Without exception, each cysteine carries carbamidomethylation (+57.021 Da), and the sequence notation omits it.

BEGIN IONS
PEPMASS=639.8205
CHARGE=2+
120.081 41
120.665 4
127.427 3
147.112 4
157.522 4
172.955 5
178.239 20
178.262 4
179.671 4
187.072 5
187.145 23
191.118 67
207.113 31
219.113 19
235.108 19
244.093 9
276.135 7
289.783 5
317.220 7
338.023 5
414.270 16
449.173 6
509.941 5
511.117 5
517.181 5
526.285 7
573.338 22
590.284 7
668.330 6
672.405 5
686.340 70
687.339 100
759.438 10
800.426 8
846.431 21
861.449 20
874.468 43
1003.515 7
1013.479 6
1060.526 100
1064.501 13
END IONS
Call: AFGEDSVQQGIK
Estimated confidence: 0.99
Alternative assignments: none
Molecular formula: C55H87N15O20 | Monoisotopic mass: 1277.6252 Da | Error: +1.0 ppm | Intensity explained: 44% | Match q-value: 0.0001 | Taxon: Trichoplusia ni
Identified fragments: y1 147.112 | y3 317.220 | y5 573.338 | y6 672.405 | y7 759.438 | y8 874.468 | y9 1003.515 | y10 1060.526 | b2 219.113 | b3 276.135 | a2 191.118 | internal GE 187.072 | F immonium 120.081

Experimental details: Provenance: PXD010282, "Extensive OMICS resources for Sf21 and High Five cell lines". The study's record names Spodoptera frugiperda and Trichoplusia ni. Sample conditions: strain: High Five; material: cells; extract: tryptic peptides, high pH reversed-phase prefractionated; method: MaxQuant Andromeda peak list, HCD FTMS. Enzymatic digestion was performed using trypsin. Charge deconvolution was applied to those fragments whose charge was readable.